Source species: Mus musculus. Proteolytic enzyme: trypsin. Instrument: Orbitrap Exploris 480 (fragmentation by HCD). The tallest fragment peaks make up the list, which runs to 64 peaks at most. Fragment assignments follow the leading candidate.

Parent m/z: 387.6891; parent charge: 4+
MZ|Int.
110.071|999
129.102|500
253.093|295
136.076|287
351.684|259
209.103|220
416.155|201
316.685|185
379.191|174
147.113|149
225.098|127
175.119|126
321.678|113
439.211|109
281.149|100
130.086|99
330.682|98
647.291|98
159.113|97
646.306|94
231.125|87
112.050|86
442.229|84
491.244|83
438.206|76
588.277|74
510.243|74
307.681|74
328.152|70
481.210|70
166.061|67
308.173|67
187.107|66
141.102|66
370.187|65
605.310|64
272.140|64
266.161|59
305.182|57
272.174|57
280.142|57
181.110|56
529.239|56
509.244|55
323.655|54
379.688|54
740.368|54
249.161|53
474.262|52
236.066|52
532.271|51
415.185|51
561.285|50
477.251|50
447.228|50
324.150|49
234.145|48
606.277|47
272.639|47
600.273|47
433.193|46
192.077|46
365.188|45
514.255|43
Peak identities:
  147.113 y1
  740.368 y6
  439.211 y7^2
  253.093 b2
  416.155 b3
  529.239 b4
  600.273 b5
  129.102 y1-H2O
  130.086 y1-NH3
  266.161 y2-H2O
  225.098 a2
  280.142 int. AAH
  110.071 imm(H)
  136.076 imm(Y)
Proposed peptide: DHYLAAHAEQQHK
Assignment confidence: secure, 99%
PTMs: none
Formula: C67H98N22O21
Calculated mass: 1546.7277 Da
Mass error: -0.3 ppm
Intensity explained: 44%
Backbone bonds with an ion: 7 of 12
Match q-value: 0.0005
Taxon: Mus musculus
Observed mass: 1546.727 Da
Residues whose order the peaks leave open: D1-H2, A8-H12